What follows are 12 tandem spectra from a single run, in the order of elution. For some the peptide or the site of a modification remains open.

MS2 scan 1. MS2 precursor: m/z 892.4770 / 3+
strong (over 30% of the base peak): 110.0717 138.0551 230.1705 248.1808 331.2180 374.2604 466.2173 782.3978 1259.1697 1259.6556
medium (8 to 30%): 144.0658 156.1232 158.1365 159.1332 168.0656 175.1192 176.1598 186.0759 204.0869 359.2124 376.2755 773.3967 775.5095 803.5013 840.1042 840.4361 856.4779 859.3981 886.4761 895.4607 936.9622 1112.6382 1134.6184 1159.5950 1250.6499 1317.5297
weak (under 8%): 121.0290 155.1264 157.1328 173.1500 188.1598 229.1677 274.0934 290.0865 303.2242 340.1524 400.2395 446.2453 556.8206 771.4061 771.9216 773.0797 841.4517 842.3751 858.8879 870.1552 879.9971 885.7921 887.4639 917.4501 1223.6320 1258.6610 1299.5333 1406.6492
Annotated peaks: 376.2755: y1 +K(+229.16); 782.3978: y9^2; 936.9622: y12^2 +PPD; 773.0797: y14^3 +SK(+229.16); 359.2124: b1 +(+229.16)-E; 446.2453: b2 +S; 803.5013: b3 +K(+229.16); 1112.6382: b6 +PPD; 556.8206: b6^2; 879.9971: b10^2; 773.3967: y9-18^2; 331.2180: a1; 775.5095: a3; 886.4761: precursor-18^3; 230.1705: cleaved tag
Likeliest peptide: (+229.16)-ESK(+229.16)PPDSSK(+229.16)DEC(+57.02)MVK(+229.16), carrying a sodium ion in place of a proton (+21.982 Da) at an undetermined site, probability 0.40

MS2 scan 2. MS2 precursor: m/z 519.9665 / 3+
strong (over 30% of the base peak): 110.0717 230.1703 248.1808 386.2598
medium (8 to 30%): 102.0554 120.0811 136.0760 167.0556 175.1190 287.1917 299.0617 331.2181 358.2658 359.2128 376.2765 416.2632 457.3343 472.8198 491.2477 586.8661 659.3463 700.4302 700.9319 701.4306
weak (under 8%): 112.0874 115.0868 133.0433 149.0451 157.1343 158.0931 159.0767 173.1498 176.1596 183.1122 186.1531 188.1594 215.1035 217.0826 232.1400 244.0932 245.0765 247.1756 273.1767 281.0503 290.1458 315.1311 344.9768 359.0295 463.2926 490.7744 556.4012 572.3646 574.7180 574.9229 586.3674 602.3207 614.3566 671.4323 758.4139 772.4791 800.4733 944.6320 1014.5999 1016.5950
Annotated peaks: 175.1190: y1 +R; 232.1400: y2 +G; 416.2632: y4 +AL; 602.3207: y6 +GE; 659.3463: y7 +G; 758.4139: y8 +V; 457.3343: b2 +VK(+229.16); 556.4012: b3 +V; 671.4323: b4 +D; 800.4733: b5 +E; 158.0931: y1-17; 772.4791: a5; 102.0554: imm(E); 112.0874: imm(R-17); 230.1703: cleaved tag
Likeliest peptide: VK(+229.16)VDEVGGEALGR, probability 0.90

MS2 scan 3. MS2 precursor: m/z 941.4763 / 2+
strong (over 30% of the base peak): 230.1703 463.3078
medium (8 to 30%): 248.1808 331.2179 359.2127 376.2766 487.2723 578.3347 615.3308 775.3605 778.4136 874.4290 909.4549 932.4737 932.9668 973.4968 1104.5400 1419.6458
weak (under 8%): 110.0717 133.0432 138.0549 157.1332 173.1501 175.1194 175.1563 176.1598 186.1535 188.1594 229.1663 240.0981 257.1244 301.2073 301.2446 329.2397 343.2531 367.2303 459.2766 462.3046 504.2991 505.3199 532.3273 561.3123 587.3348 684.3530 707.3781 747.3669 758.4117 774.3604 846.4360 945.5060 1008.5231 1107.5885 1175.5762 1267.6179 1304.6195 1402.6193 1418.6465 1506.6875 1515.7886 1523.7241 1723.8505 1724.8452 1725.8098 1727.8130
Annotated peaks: 376.2766: y1 +K(+229.16); 463.3078: y2 +S; 578.3347: y3 +N(+0.98); 707.3781: y4 +E; 778.4136: y5 +A; 909.4549: y6 +M; 1008.5231: y7 +V; 1107.5885: y8 +V; 1267.6179: y9 +C(+57.02); 359.2127: b1 +(+229.16)-E; 487.2723: b2 +Q; 615.3308: b3 +Q; 775.3605: b4 +C(+57.02); 874.4290: b5 +V; 973.4968: b6 +V; 1104.5400: b7 +M; 1175.5762: b8 +A; 1304.6195: b9 +E; 1419.6458: b10 +N(+0.98); 1506.6875: b11 +S; 561.3123: y3-17; 1402.6193: b10-17; 331.2179: a1; 459.2766: a2; 587.3348: a3; 747.3669: a4; 846.4360: a5; 945.5060: a6; 932.4737: precursor-18^2; 932.9668: precursor-17^2; 257.1244: internal QQ; 133.0432: imm(C(cam)); 230.1703: cleaved tag
Likeliest peptide: (+229.16)-EQQC(+57.02)VVMAEN(+0.98)SK(+229.16), probability 0.99

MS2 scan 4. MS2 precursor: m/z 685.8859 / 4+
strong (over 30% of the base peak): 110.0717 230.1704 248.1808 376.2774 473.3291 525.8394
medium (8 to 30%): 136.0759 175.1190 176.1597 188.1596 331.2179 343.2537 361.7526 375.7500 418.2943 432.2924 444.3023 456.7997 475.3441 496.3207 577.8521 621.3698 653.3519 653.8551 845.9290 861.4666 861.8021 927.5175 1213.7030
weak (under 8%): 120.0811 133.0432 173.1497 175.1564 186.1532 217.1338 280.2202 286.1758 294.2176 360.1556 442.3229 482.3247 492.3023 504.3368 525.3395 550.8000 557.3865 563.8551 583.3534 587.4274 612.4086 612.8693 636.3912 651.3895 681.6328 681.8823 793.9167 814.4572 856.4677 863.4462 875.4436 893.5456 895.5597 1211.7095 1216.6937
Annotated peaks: 376.2774: y1 +K(+229.16); 473.3291: y2 +P; 636.3912: y3 +Y; 525.8394: y5^2 +GK(+229.16); 583.3534: y6^2 +N(+0.98); 793.9167: y10^2; 875.4436: y11^2 +Y; 587.4274: b1 +(+229.16)-K(+229.16); 294.2176: b1^2; 375.7500: b2^2 +Y; 432.2924: b3^2 +L; 496.3207: b4^2 +Q; 577.8521: b5^2 +Y; 621.3698: b6^2 +S; 845.9290: b10^2; 681.6328: precursor-17^4; 133.0432: imm(C(cam)); 136.0759: imm(Y); 230.1704: cleaved tag; 681.8823: precursor-17^4 13C
Likeliest peptide: (+229.16)-K(+229.16)YLQYSSSC(+57.02)N(+0.98)GK(+229.16)YPK(+229.16), probability 0.99

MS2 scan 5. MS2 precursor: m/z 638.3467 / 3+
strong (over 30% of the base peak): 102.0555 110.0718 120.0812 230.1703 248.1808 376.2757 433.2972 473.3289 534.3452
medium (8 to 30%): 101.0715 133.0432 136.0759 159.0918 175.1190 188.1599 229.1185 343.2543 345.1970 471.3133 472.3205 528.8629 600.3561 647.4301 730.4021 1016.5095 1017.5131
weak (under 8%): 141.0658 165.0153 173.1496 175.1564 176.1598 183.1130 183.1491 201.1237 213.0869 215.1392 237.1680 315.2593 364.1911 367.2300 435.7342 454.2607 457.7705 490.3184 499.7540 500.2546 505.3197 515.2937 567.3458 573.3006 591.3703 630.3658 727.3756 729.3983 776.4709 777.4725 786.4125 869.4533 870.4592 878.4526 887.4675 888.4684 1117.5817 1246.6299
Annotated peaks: 376.2757: y1 +K(+229.16); 433.2972: y2 +G; 534.3452: y3 +T; 647.4301: y4 +L; 343.2543: b1 +(+229.16)-I; 471.3133: b2 +Q; 600.3561: b3 +E; 729.3983: b4 +E; 786.4125: b5 +G; 887.4675: b6 +T; 1016.5095: b7 +E; 869.4533: b6-18; 315.2593: a1; 101.0715: imm(Q); 102.0555: imm(E); 230.1703: cleaved tag
Likeliest peptide: (+229.16)-IQEEGTEVELTGK(+229.16), carrying a sodium ion in place of a proton (+21.982 Da) at an undetermined site, probability 0.90

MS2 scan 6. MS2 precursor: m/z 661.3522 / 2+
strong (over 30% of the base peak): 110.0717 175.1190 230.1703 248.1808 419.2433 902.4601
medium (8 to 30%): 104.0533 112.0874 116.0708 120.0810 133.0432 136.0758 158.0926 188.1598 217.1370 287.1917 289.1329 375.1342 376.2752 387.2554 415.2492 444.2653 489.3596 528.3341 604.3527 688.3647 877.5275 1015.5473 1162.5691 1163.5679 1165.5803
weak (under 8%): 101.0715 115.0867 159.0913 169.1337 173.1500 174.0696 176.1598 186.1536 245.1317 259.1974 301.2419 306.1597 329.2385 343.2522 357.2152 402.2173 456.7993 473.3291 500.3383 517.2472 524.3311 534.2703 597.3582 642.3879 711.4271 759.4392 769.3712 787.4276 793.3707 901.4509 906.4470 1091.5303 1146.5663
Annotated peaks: 175.1190: y1 +R; 306.1597: y2 +M; 419.2433: y3 +L; 534.2703: y4 +D; 793.3707: y6 +C(+57.02)V; 906.4470: y7 +L; 287.1917: b1 +(+229.16)-G; 415.2492: b2 +Q; 528.3341: b3 +L; 688.3647: b4 +C(+57.02); 787.4276: b5 +V; 902.4601: b6 +D; 1015.5473: b7 +L; 158.0926: y1-17; 289.1329: y2-17; 402.2173: y3-17; 517.2472: y4-17; 259.1974: a1; 387.2554: a2; 500.3383: a3; 759.4392: a5; 217.1370: internal LM-28; 245.1317: internal LM; 375.1342: internal C(+57.02)VD; 101.0715: imm(Q); 104.0533: imm(M); 112.0874: imm(R-17); 133.0432: imm(C(cam)); 230.1703: cleaved tag
Likeliest peptide: (+229.16)-GQLC(+57.02)VDLMR with an M+1 precursor, probability 0.99

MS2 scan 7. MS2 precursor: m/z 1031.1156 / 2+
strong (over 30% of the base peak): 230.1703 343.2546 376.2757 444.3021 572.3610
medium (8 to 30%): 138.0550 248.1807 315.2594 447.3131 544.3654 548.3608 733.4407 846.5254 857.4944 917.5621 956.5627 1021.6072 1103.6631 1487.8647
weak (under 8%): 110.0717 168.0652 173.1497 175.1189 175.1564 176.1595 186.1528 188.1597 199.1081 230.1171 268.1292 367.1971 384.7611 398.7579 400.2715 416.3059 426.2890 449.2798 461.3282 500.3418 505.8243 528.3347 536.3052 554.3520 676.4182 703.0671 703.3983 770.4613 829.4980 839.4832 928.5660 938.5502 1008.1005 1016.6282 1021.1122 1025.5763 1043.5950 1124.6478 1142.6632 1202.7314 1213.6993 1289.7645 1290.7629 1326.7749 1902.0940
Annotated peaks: 376.2757: y1 +K(+229.16); 447.3131: y2 +A; 548.3608: y3 +T; 676.4182: y4 +Q; 733.4407: y5 +G; 846.5254: y6 +L; 917.5621: y7 +A; 1016.6282: y8 +V; 1103.6631: y9 +S; 1202.7314: y10 +V; 1289.7645: y11 +S; 1487.8647: y13 +PT; 343.2546: b1 +(+229.16)-L; 444.3021: b2 +T; 572.3610: b3 +Q; 770.4613: b5 +PT; 857.4944: b6 +S; 956.5627: b7 +V; 1043.5950: b8 +S; 1142.6632: b9 +V; 1213.6993: b10 +A; 1326.7749: b11 +L; 829.4980: y6-17; 426.2890: b2-18; 554.3520: b3-18; 839.4832: b6-18; 938.5502: b7-18; 1025.5763: b8-18; 1124.6478: b9-18; 315.2594: a1; 416.3059: a2; 544.3654: a3; 928.5660: a7; 1021.1122: precursor-18^2; 1021.6072: precursor-17^2; 199.1081: internal PT; 230.1703: cleaved tag; 1290.7629: y11 13C
Likeliest peptide: (+229.16)-LTQPTSVSVALGQTAK(+229.16) with an M+2 precursor, probability 0.99

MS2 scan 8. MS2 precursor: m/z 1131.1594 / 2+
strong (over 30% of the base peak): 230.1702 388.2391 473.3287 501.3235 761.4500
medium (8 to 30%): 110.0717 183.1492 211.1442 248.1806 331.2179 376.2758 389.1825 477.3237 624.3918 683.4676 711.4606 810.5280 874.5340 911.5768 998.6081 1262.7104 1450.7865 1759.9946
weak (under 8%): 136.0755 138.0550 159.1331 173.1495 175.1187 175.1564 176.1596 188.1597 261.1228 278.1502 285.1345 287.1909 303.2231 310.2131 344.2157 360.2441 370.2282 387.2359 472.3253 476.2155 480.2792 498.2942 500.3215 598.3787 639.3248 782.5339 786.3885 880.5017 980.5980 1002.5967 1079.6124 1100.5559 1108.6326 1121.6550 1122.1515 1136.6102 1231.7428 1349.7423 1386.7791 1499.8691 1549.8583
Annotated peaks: 376.2758: y1 +K(+229.16); 477.3237: y2 +T; 624.3918: y3 +F; 761.4500: y4 +H; 874.5340: y5 +I; 1002.5967: y6 +Q; 1262.7104: y8 +PY; 1349.7423: y9 +S; 1450.7865: y10 +T; 1549.8583: y11 +V; 1759.9946: y13 +PI; 880.5017: y13^2; 331.2179: b1 +(+229.16)-T; 388.2391: b2 +G; 501.3235: b3 +I; 598.3787: b4 +P; 711.4606: b5 +I; 810.5280: b6 +V; 911.5768: b7 +T; 998.6081: b8 +S; 1386.7791: b11 +PYQ; 1499.8691: b12 +I; 370.2282: b2-18; 980.5980: b8-18; 303.2231: a1; 360.2441: a2; 473.3287: a3; 683.4676: a5; 782.5339: a6; 1121.6550: precursor-18^2; 1122.1515: precursor-17^2; 183.1492: internal IP-28; 211.1442: internal IP; 261.1228: internal PY; 285.1345: internal HF; 310.2131: internal PIV; 389.1825: internal PYQ; 476.2155: internal SPYQ; 498.2942: internal PIVTS; 639.3248: internal PYQIH; 786.3885: internal PYQIHF; 110.0717: imm(H); 136.0755: imm(Y); 230.1702: cleaved tag
Likeliest peptide: (+229.16)-TGIPIVTSPYQIHFTK(+229.16) with an M+1 precursor, probability 0.99

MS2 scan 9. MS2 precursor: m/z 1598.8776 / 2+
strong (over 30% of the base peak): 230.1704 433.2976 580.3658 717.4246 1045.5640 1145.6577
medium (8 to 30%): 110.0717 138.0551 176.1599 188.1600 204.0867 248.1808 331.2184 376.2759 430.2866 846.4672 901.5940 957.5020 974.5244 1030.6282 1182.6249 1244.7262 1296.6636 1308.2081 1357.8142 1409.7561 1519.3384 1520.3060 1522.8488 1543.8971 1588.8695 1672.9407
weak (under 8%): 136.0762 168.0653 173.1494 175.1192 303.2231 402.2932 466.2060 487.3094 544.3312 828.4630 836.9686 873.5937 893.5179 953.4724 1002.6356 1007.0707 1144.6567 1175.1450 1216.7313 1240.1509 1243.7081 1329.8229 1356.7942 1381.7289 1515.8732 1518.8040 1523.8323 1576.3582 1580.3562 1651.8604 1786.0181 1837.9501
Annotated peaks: 376.2759: y1 +K(+229.16); 433.2976: y2 +G; 580.3658: y3 +F; 717.4246: y4 +H; 846.4672: y5 +E; 974.5244: y6 +Q; 1045.5640: y7 +A; 1182.6249: y8 +H; 1296.6636: y9 +N; 1409.7561: y10 +L; 1522.8488: y11 +L; 1651.8604: y12 +E; 1837.9501: y13 +W; 331.2184: b1 +(+229.16)-T; 430.2866: b2 +V; 487.3094: b3 +G; 544.3312: b4 +G; 901.5940: b5 +K(+229.16); 1030.6282: b6 +E; 1145.6577: b7 +D; 1244.7262: b8 +V; 1357.8142: b9 +I; 1543.8971: b10 +W; 1672.9407: b11 +E; 836.9686: b11^2; 1786.0181: b12 +L; 893.5179: b12^2; 1007.0707: b14^2 +LN; 1175.1450: b17^2 +HAQ; 1308.2081: b19^2 +EH; 1381.7289: b20^2 +F; 828.4630: y5-18; 957.5020: y6-17; 303.2231: a1; 402.2932: a2; 873.5937: a5; 1002.6356: a6; 1216.7313: a8; 1329.8229: a9; 1588.8695: precursor-18^2; 466.2060: internal HAQE; 110.0717: imm(H); 230.1704: cleaved tag
Likeliest peptide: (+229.16)-TVGGK(+229.16)EDVIWELLNHAQEHFGK(+229.16) with an M+2 precursor, probability 0.99

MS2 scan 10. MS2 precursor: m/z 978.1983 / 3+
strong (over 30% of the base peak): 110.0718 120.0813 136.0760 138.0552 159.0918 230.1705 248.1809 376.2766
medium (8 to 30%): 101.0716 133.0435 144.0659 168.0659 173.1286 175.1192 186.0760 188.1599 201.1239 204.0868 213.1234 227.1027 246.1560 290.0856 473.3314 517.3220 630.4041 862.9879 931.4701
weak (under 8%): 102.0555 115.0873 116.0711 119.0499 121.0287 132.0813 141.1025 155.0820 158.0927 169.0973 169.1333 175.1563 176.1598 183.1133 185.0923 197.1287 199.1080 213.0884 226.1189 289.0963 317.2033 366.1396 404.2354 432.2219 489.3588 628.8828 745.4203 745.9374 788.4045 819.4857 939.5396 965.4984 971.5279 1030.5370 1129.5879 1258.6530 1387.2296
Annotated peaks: 175.1192: y1 +R; 745.9374: y10^2; 862.9879: y12^2 +FS; 317.2033: b1 +(+229.16)-S; 404.2354: b2 +S; 517.3220: b3 +L; 630.4041: b4 +I; 158.0927: y1-17; 971.5279: precursor-17^3; 101.0716: imm(Q); 120.0813: imm(F); 133.0435: imm(C(cam)); 159.0918: imm(W); 230.1705: cleaved tag
Likeliest peptide: (+229.16)-SSLIC(+57.02)QATDFSPK(+229.16)QISLSWFR with an M+3 precursor, probability 0.75

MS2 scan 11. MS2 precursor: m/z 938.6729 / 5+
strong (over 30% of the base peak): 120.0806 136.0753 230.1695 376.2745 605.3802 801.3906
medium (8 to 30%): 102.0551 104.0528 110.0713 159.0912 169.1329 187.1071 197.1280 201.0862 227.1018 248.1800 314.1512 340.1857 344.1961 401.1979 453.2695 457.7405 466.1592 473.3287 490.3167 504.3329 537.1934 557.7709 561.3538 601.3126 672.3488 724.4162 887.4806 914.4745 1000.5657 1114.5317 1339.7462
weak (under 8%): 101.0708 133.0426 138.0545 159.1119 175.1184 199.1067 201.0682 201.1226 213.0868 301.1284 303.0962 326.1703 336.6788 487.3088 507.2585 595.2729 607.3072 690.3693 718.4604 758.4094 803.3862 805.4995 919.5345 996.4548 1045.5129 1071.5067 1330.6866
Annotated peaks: 376.2745: y1 +K(+229.16); 504.3329: y2 +Q; 605.3802: y3 +T; 718.4604: y4 +L; 805.4995: y5 +S; 919.5345: y6 +N; 601.3126: b4; 672.3488: b5 +A; 801.3906: b6 +E; 914.4745: b7 +L; 1045.5129: b8 +M; 1330.6866: b11 +SVV; 487.3088: y2-17; 1114.5317: b9-18; 159.1119: internal SV-28; 169.1329: internal VP-28; 187.1071: internal SV; 197.1280: internal VP; 201.0862: internal AE; 201.1226: internal SL; 301.1284: internal YH; 344.1961: internal PVF; 507.2585: internal PVFY; 101.0708: imm(Q); 102.0551: imm(E); 104.0528: imm(M); 110.0713: imm(H); 120.0806: imm(F); 136.0753: imm(Y); 159.0912: imm(W); 230.1695: cleaved tag
Likeliest peptide: (+229.16)-GNAEAELMSVVPVFYVYHYLEAGHN(+0.98)WDIFSTNSLTQK(+229.16), probability 0.65; (+229.16)-GNAEAELMSVVPVFYVYHYLEAGHNWDIFSTNSLTQK(+229.16) with an M+1 precursor, probability 0.20

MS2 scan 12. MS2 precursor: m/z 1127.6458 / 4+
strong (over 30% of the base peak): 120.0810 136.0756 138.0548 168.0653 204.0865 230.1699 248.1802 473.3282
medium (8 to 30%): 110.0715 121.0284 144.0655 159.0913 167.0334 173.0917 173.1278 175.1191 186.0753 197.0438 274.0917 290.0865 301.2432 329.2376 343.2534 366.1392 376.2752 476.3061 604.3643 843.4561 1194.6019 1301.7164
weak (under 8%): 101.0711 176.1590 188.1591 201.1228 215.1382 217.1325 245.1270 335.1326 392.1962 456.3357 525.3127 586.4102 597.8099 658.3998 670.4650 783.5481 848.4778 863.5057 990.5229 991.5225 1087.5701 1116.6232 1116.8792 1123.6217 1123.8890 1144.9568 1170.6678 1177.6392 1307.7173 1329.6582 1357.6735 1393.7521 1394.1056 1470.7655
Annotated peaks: 376.2752: y1 +K(+229.16); 473.3282: y2 +P; 586.4102: y3 +L; 863.5057: y5 +NY; 1301.7164: y30^3; 329.2376: b1 +(+229.16)-V; 476.3061: b2 +F; 604.3643: b3 +Q; 848.4778: b5 +PF; 1177.6392: b27^3; 1307.7173: b30^3 +LNY; 301.2432: a1; 392.1962: internal PFF; 101.0711: imm(Q); 120.0810: imm(F); 136.0756: imm(Y); 230.1699: cleaved tag
Likeliest peptide: (+229.16)-VFQPFFVELTMPYSVIRGEAFTLK(+229.16)ATVLNYLPK(+229.16) with an M+1 precursor, probability 0.90

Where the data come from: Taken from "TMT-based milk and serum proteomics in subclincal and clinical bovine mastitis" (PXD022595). The sample comes from Bos taurus. BCA protein assay; 35 µg protein reduced (DTT), alkylated (IAA), acetone-precipitated, trypsin-digested; TMT sixplex labelling with pooled internal standard; DDA LC-MS/MS on Q Exactive. Experimental condition: material: serum. Digestion of the proteins employed trypsin. The experiment used Q Exactive as its mass spectrometer.